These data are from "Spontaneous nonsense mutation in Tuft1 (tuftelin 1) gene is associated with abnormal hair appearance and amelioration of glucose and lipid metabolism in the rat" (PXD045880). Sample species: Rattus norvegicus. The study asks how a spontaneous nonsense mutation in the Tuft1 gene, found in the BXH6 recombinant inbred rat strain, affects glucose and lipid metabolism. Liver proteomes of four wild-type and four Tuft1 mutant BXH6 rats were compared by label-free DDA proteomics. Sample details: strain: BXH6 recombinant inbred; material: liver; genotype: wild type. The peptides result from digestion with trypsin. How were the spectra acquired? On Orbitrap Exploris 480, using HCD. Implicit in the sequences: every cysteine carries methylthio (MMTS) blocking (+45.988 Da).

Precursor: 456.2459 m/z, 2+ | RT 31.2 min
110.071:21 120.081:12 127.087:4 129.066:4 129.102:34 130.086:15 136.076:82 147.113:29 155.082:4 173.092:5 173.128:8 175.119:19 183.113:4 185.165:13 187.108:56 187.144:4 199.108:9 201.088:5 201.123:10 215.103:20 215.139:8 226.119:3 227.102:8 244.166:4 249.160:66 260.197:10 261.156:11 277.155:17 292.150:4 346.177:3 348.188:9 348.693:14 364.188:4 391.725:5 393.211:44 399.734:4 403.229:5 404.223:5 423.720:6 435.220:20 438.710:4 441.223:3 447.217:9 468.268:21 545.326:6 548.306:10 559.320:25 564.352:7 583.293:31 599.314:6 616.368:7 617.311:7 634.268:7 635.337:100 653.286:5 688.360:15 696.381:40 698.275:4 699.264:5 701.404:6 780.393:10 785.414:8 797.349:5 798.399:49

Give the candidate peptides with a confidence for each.
IYSLSSNK
Reliability: high, 99%

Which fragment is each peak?
| m/z | ion |
|---|---|
| 129.102 | y1-H2O |
| 130.086 | y1-NH3 |
| 136.076 | imm. Y |
| 147.113 | y1 |
| 173.128 | internal SL-CO |
| 183.113 | internal SL-H2O |
| 201.123 | internal SL |
| 249.160 | a2 |
| 261.156 | y2 |
| 277.155 | b2 |
| 346.177 | b3-H2O |
| 348.188 | y3 |
| 364.188 | b3 |
| 435.220 | y4 |
| 548.306 | y5 |
| 635.337 | y6 |
| 780.393 | y7-H2O |
| 798.399 | y7 |

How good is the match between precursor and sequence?
Theoretical m/z 456.2453; mass error +1.4 ppm.

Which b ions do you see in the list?
b2 and b3.

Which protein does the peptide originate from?
Sorbin and SH3 domain-containing protein 2 (Sorbs2, O35413), residues 1117 to 1124.

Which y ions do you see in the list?
y1, y2, y3, y4, y5, y6 and y7.